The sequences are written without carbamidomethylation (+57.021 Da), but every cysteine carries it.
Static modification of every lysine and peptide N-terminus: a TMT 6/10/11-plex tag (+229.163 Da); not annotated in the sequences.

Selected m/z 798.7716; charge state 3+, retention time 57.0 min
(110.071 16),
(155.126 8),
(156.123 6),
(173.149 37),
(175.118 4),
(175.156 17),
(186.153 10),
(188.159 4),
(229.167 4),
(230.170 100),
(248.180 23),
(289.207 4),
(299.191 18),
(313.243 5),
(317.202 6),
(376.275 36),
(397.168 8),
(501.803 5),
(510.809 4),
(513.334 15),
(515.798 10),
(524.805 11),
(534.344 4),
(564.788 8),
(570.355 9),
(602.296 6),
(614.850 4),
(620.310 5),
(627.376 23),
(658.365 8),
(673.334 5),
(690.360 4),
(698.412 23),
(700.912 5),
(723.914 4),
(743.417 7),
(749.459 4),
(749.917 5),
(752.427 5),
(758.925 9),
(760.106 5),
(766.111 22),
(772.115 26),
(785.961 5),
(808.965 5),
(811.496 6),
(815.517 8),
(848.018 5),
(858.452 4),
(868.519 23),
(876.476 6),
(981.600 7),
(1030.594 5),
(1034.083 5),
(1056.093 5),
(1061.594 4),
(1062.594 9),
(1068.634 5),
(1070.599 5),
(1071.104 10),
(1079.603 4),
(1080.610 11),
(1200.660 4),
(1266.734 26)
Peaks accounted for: 110.071 (imm. H), 230.170 (intact tag), 376.275 (y1), 397.168 (b1), 513.334 (y2), 515.798 (b6-H3PO4^2), 564.788 (b6^2), 570.355 (y3), 602.296 (b4-H3PO4), 614.850 (b8-H3PO4^2), 627.376 (y4), 658.365 (b9-H3PO4^2), 673.334 (b5-H3PO4), 698.412 (y5), 743.417 (b11-H3PO4^2), 766.111 (precursor-H3PO4^3), 811.496 (y6), 848.018 (y13^2), 868.519 (y7), 981.600 (y8), 1030.594 (b6-H3PO4), 1068.634 (y9), 1266.734 (y11)
Matches:
- S[+79.9663]SSEAKPTSLGLAGGHK [more likely than not, 70%]
- SS[+79.9663]SEAKPTSLGLAGGHK [less likely, 15%]
- SSS[+79.9663]EAKPTSLGLAGGHK [less likely, 15%]
The site of the modification is ambiguous.
Protein: Protein capicua homolog (CIC, Q96RK0) | Location: 1186-1202 | Precursor neutral mass: 2393.293 Da

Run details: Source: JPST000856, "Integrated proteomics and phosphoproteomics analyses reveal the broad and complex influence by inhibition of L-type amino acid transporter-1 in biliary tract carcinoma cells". The sample under study is from Homo sapiens. Sample conditions: strain: HuCCT1; material: biliary tract cancer cells; extract: IMAC phosphopeptide enrichment. Proteins were proteolysed with trypsin. Which instrument? Q Exactive.